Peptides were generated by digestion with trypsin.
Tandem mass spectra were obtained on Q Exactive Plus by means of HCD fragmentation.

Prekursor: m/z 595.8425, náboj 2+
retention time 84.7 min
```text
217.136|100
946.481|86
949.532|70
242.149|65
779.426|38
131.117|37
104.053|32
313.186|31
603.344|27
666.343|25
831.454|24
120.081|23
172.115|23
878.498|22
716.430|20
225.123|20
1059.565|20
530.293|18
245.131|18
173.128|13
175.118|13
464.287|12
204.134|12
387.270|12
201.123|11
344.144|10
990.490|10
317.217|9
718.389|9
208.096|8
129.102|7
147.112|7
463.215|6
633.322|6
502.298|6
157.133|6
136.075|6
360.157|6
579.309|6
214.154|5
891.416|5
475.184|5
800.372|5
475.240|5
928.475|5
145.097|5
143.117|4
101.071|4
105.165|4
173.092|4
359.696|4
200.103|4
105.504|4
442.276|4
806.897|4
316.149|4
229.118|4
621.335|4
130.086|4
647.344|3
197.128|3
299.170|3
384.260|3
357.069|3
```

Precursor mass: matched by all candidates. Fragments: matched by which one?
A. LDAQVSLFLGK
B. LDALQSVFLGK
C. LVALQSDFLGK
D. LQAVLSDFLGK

D.

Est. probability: 99%
Peak identities:
immonium Q: 101.071
immonium F: 120.081
y1-H2O: 129.102
y1-NH3: 130.086
y1: 147.112
y2: 204.134
a2: 214.154
b2-NH3: 225.123
b2: 242.149
QAV internal: 299.170
b3: 313.186
LSD internal: 316.149
y3: 317.217
LSDF internal: 463.215
y4: 464.287
y10-H2O++: 530.293
y5: 579.309
y6: 666.343
y7: 779.426
y8: 878.498
y9: 949.532
Probable second peptide in the scan: MLDDLTDVLR, 2+, precursor 595.81. Ions: y1 175.118, b2 245.131, b3 360.157, y3 387.270, b4 475.184, y4 502.298, y5 603.344, y6 716.430, y7 831.454, y8 946.481, y9 1059.565